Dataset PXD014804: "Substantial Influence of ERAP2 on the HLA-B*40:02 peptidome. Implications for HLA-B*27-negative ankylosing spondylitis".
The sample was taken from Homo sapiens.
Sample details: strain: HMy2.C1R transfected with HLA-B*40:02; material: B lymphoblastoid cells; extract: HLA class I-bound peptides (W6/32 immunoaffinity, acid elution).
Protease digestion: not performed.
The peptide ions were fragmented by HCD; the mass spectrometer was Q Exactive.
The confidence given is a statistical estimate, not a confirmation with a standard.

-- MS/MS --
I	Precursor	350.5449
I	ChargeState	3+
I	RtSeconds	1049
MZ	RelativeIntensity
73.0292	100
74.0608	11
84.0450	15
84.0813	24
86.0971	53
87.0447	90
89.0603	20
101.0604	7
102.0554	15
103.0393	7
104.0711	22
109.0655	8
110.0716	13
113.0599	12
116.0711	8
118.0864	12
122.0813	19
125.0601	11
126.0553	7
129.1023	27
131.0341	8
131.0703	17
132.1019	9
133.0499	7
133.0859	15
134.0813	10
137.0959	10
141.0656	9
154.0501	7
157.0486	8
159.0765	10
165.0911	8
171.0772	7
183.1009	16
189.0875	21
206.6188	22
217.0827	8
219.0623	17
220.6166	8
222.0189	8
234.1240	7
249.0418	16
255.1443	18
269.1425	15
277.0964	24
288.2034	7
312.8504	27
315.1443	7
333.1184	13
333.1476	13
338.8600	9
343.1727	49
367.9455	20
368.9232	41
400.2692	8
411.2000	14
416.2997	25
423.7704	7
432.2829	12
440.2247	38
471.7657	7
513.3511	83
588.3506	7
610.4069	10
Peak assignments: 132.1019 y1 +L, 288.2034 y2 +R, 416.2997 y3 +K, 513.3511 y4 +P, 610.4069 y5 +P, 432.2829 y7(2+) +RP, 343.1727 b3 +GER, 440.2247 b4 +P, 220.6166 b4(2+), 269.1425 b5(2+) +P, 423.7704 y7-NH3(2+), 159.0765 a2, 84.0450 imm. E-H2O, 84.0813 imm. K-NH3, 86.0971 imm. L/I, 102.0554 imm. E
What it could be:
1) GERPPPKRL (prob. 0.99)
Formula: C46H80N16O12; Calculated monoisotopic mass: 1048.6142 Da; Protein: Recombining binding protein suppressor of hairless (RBPJ, Q06330)